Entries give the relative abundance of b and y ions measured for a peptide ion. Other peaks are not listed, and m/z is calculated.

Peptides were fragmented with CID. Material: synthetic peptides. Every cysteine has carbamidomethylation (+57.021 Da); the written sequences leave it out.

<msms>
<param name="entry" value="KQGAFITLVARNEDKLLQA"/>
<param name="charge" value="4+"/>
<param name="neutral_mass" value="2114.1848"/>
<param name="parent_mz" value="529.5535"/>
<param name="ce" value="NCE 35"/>
<msms>
<ion Mz="157.5948" i="1" ann="b3^2+"/>
<ion Mz="193.1133" i="1" ann="b4^2+"/>
<ion Mz="218.1135" i="1" ann="y2"/>
<ion Mz="257.1608" i="1" ann="b2"/>
<ion Mz="266.6476" i="1" ann="b5^2+"/>
<ion Mz="314.1823" i="2" ann="b3"/>
<ion Mz="323.1896" i="4" ann="b6^2+"/>
<ion Mz="331.1976" i="1" ann="y3"/>
<ion Mz="344.2054" i="1" ann="y6^2+"/>
<ion Mz="373.7134" i="13" ann="b7^2+"/>
<ion Mz="385.2194" i="3" ann="b4"/>
<ion Mz="386.5473" i="1" ann="y10^3+"/>
<ion Mz="395.9083" i="2" ann="b11^3+"/>
<ion Mz="408.7267" i="1" ann="y7^2+"/>
<ion Mz="430.2554" i="15" ann="b8^2+"/>
<ion Mz="433.9226" i="1" ann="b12^3+"/>
<ion Mz="444.2816" i="3" ann="y4"/>
<ion Mz="476.9368" i="5" ann="b13^3+"/>
<ion Mz="479.7896" i="27" ann="b9^2+"/>
<ion Mz="515.2791" i="16" ann="b14^3+"/>
<ion Mz="515.3082" i="16" ann="b10^2+"/>
<ion Mz="532.2878" i="6" ann="b5"/>
<ion Mz="543.7988" i="6" ann="y9^2+"/>
<ion Mz="572.3766" i="3" ann="y5"/>
<ion Mz="579.3173" i="49" ann="y10^2+"/>
<ion Mz="593.3588" i="2" ann="b11^2+"/>
<ion Mz="595.6721" i="2" ann="b16^3+"/>
<ion Mz="601.3439" i="2" ann="y16^3+"/>
<ion Mz="620.3510" i="14" ann="y17^3+"/>
<ion Mz="628.8515" i="100" ann="y11^2+"/>
<ion Mz="633.3668" i="29" ann="b17^3+"/>
<ion Mz="645.3719" i="28" ann="b6"/>
<ion Mz="650.3802" i="2" ann="b12^2+"/>
<ion Mz="663.0372" i="3" ann="y18^3+"/>
<ion Mz="685.3936" i="68" ann="y12^2+"/>
<ion Mz="687.4036" i="5" ann="y6"/>
<ion Mz="735.9174" i="63" ann="y13^2+"/>
<ion Mz="746.4196" i="17" ann="b7"/>
<ion Mz="772.4150" i="4" ann="b14^2+"/>
<ion Mz="792.4594" i="1" ann="y14^2+"/>
<ion Mz="816.4462" i="1" ann="y7"/>
<ion Mz="836.4625" i="1" ann="b15^2+"/>
<ion Mz="859.5036" i="7" ann="b8"/>
<ion Mz="893.0045" i="1" ann="b16^2+"/>
<ion Mz="901.5121" i="1" ann="y16^2+"/>
<ion Mz="930.4891" i="1" ann="y8"/>
<ion Mz="949.5466" i="1" ann="b17^2+"/>
<ion Mz="958.5720" i="1" ann="b9"/>
<ion Mz="1013.5758" i="1" ann="b18^2+"/>
</msms>
</msms>

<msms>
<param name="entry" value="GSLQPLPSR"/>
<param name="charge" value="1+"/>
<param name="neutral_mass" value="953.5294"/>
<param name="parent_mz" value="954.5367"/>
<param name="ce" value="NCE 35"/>
<msms>
<ion Mz="359.2037" i="20" ann="y3"/>
<ion Mz="386.2034" i="7" ann="b4"/>
<ion Mz="472.2878" i="5" ann="y4"/>
<ion Mz="483.2562" i="14" ann="b5"/>
<ion Mz="569.3406" i="100" ann="y5"/>
<ion Mz="596.3402" i="53" ann="b6"/>
<ion Mz="693.3930" i="1" ann="b7"/>
<ion Mz="697.3992" i="17" ann="y6"/>
<ion Mz="780.4250" i="2" ann="b8"/>
<ion Mz="810.4832" i="18" ann="y7"/>
<ion Mz="897.5153" i="8" ann="y8"/>
</msms>
</msms>

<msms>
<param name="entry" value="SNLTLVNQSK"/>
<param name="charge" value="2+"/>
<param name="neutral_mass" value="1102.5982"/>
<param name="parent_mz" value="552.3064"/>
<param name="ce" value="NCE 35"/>
<msms>
<ion Mz="202.0822" i="32" ann="b2"/>
<ion Mz="234.1448" i="7" ann="y2"/>
<ion Mz="288.1610" i="1" ann="y5^2+"/>
<ion Mz="315.1663" i="27" ann="b3"/>
<ion Mz="362.2034" i="6" ann="y3"/>
<ion Mz="395.2269" i="1" ann="y7^2+"/>
<ion Mz="416.2140" i="23" ann="b4"/>
<ion Mz="451.7689" i="12" ann="y8^2+"/>
<ion Mz="476.2463" i="72" ann="y4"/>
<ion Mz="508.7904" i="1" ann="y9^2+"/>
<ion Mz="529.2980" i="31" ann="b5"/>
<ion Mz="575.3148" i="98" ann="y5"/>
<ion Mz="628.3665" i="30" ann="b6"/>
<ion Mz="688.3988" i="66" ann="y6"/>
<ion Mz="742.4094" i="3" ann="b7"/>
<ion Mz="789.4465" i="100" ann="y7"/>
<ion Mz="870.4680" i="8" ann="b8"/>
<ion Mz="902.5306" i="35" ann="y8"/>
<ion Mz="957.5000" i="6" ann="b9"/>
<ion Mz="1016.5735" i="1" ann="y9"/>
</msms>
</msms>

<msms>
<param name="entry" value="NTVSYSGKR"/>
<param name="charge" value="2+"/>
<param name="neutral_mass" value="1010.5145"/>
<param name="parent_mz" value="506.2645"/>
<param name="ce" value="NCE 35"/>
<msms>
<ion Mz="175.1190" i="4" ann="y1"/>
<ion Mz="216.0979" i="18" ann="b2"/>
<ion Mz="224.1373" i="1" ann="y4^2+"/>
<ion Mz="303.2139" i="1" ann="y2"/>
<ion Mz="305.6690" i="2" ann="y5^2+"/>
<ion Mz="315.1663" i="10" ann="b3"/>
<ion Mz="349.1850" i="4" ann="y6^2+"/>
<ion Mz="360.2354" i="6" ann="y3"/>
<ion Mz="398.7192" i="39" ann="y7^2+"/>
<ion Mz="402.1983" i="4" ann="b4"/>
<ion Mz="419.2087" i="1" ann="b8^2+"/>
<ion Mz="447.2674" i="13" ann="y4"/>
<ion Mz="449.2431" i="21" ann="y8^2+"/>
<ion Mz="565.2617" i="1" ann="b5"/>
<ion Mz="610.3307" i="24" ann="y5"/>
<ion Mz="652.2937" i="1" ann="b6"/>
<ion Mz="697.3628" i="100" ann="y6"/>
<ion Mz="709.3151" i="1" ann="b7"/>
<ion Mz="796.4312" i="46" ann="y7"/>
<ion Mz="837.4101" i="1" ann="b8"/>
<ion Mz="897.4789" i="1" ann="y8"/>
</msms>
</msms>

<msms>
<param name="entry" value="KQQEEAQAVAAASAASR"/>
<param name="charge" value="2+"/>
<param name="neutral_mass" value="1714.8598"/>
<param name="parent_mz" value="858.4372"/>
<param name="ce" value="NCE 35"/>
<msms>
<ion Mz="257.1608" i="2" ann="b2"/>
<ion Mz="262.1510" i="2" ann="y2"/>
<ion Mz="333.1881" i="5" ann="y3"/>
<ion Mz="385.2194" i="2" ann="b3"/>
<ion Mz="402.2221" i="1" ann="y9^2+"/>
<ion Mz="404.2252" i="6" ann="y4"/>
<ion Mz="457.2223" i="1" ann="b8^2+"/>
<ion Mz="491.2572" i="21" ann="y5"/>
<ion Mz="506.7565" i="1" ann="b9^2+"/>
<ion Mz="514.2620" i="4" ann="b4"/>
<ion Mz="537.2885" i="1" ann="y12^2+"/>
<ion Mz="542.2751" i="1" ann="b10^2+"/>
<ion Mz="562.2944" i="27" ann="y6"/>
<ion Mz="577.7936" i="1" ann="b11^2+"/>
<ion Mz="601.8098" i="1" ann="y13^2+"/>
<ion Mz="613.3122" i="1" ann="b12^2+"/>
<ion Mz="633.3315" i="43" ann="y7"/>
<ion Mz="643.3046" i="10" ann="b5"/>
<ion Mz="666.3311" i="1" ann="y14^2+"/>
<ion Mz="692.3468" i="1" ann="b14^2+"/>
<ion Mz="704.3686" i="100" ann="y8"/>
<ion Mz="714.3417" i="12" ann="b6"/>
<ion Mz="730.3604" i="1" ann="y15^2+"/>
<ion Mz="771.3813" i="1" ann="b16^2+"/>
<ion Mz="794.3897" i="11" ann="y16^2+"/>
<ion Mz="803.4370" i="57" ann="y9"/>
<ion Mz="842.4003" i="15" ann="b7"/>
<ion Mz="874.4741" i="64" ann="y10"/>
<ion Mz="913.4374" i="16" ann="b8"/>
<ion Mz="1002.5327" i="53" ann="y11"/>
<ion Mz="1012.5058" i="33" ann="b9"/>
<ion Mz="1073.5698" i="61" ann="y12"/>
<ion Mz="1083.5430" i="15" ann="b10"/>
<ion Mz="1154.5801" i="12" ann="b11"/>
<ion Mz="1202.6124" i="40" ann="y13"/>
<ion Mz="1225.6172" i="14" ann="b12"/>
<ion Mz="1312.6492" i="3" ann="b13"/>
<ion Mz="1331.6550" i="28" ann="y14"/>
<ion Mz="1383.6863" i="3" ann="b14"/>
<ion Mz="1454.7234" i="3" ann="b15"/>
<ion Mz="1459.7135" i="36" ann="y15"/>
<ion Mz="1541.7554" i="3" ann="b16"/>
<ion Mz="1587.7721" i="5" ann="y16"/>
</msms>
</msms>

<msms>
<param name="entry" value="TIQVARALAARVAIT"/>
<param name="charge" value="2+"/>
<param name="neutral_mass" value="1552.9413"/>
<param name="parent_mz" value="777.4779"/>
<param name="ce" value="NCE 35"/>
<msms>
<ion Mz="233.1496" i="1" ann="y2"/>
<ion Mz="304.1867" i="1" ann="y3"/>
<ion Mz="343.1976" i="7" ann="b3"/>
<ion Mz="351.2189" i="1" ann="y7^2+"/>
<ion Mz="403.2551" i="1" ann="y4"/>
<ion Mz="427.2664" i="1" ann="b8^2+"/>
<ion Mz="442.2660" i="4" ann="b4"/>
<ion Mz="443.2794" i="1" ann="y9^2+"/>
<ion Mz="462.7849" i="3" ann="b9^2+"/>
<ion Mz="498.3035" i="4" ann="b10^2+"/>
<ion Mz="513.3031" i="3" ann="b5"/>
<ion Mz="521.3300" i="2" ann="y10^2+"/>
<ion Mz="556.8486" i="2" ann="y11^2+"/>
<ion Mz="559.3562" i="9" ann="y5"/>
<ion Mz="576.3540" i="42" ann="b11^2+"/>
<ion Mz="606.3828" i="6" ann="y12^2+"/>
<ion Mz="625.8882" i="11" ann="b12^2+"/>
<ion Mz="630.3933" i="13" ann="y6"/>
<ion Mz="661.4068" i="46" ann="b13^2+"/>
<ion Mz="669.4042" i="17" ann="b6"/>
<ion Mz="670.4120" i="13" ann="y13^2+"/>
<ion Mz="701.4304" i="14" ann="y7"/>
<ion Mz="717.9488" i="67" ann="b14^2+"/>
<ion Mz="726.9541" i="100" ann="y14^2+"/>
<ion Mz="740.4413" i="9" ann="b7"/>
<ion Mz="814.5145" i="13" ann="y8"/>
<ion Mz="853.5254" i="18" ann="b8"/>
<ion Mz="885.5516" i="27" ann="y9"/>
<ion Mz="924.5625" i="16" ann="b9"/>
<ion Mz="995.5997" i="11" ann="b10"/>
<ion Mz="1041.6527" i="2" ann="y10"/>
<ion Mz="1112.6898" i="1" ann="y11"/>
<ion Mz="1151.7008" i="1" ann="b11"/>
<ion Mz="1211.7583" i="1" ann="y12"/>
<ion Mz="1250.7692" i="1" ann="b12"/>
<ion Mz="1321.8063" i="2" ann="b13"/>
<ion Mz="1339.8169" i="1" ann="y13"/>
<ion Mz="1434.8904" i="1" ann="b14"/>
</msms>
</msms>